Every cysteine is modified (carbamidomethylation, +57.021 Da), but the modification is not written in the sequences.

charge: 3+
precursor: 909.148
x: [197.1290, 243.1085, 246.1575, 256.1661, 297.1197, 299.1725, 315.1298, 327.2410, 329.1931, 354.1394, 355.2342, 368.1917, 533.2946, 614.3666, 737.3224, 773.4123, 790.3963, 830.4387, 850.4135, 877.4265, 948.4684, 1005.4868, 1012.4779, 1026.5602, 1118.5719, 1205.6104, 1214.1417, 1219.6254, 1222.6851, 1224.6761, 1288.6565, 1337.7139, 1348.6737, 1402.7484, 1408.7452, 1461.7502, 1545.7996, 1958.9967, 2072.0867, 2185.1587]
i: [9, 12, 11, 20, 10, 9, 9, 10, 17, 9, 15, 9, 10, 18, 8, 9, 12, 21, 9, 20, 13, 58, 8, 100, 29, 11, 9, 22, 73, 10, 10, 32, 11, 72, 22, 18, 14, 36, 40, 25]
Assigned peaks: y3 329.1931, y6 614.3666, y8 830.4387, y10 1026.5602, y12 1222.6851, y13 1337.7139, y14 1408.7452, y15 1545.7996, y15^2+ 773.4123, y19 1958.9967, y20 2072.0867, y21 2185.1587, y23^2+ 1214.1417, b3 299.1725, y23-17^2+ 1205.6104, int. PV 197.1290, int. QN 243.1085, int. QLI 355.2342
Best match: VAQNQLIADNLHADPVPVTDLTAPGR
ID confidence: probable
Matched intensity: 55% | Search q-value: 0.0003 | Species: Streptomyces rimosus | Precursor neutral mass: 2724.422 Da | Residues whose order the peaks leave open: V1-Q3, N4-Q5, A8-L11, P15-V16, P17-V18, T19-D20, L21-A23, P24-R26

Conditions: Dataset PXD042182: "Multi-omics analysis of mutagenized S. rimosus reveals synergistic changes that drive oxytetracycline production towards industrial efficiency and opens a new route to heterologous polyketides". Species: Streptomyces rimosus subsp. rimosus. Recorded for this sample: material: cells. Digestion enzyme: trypsin. Instrument | Q Exactive HF. Fragments with a clear isotope pattern were recalculated as singly charged ions.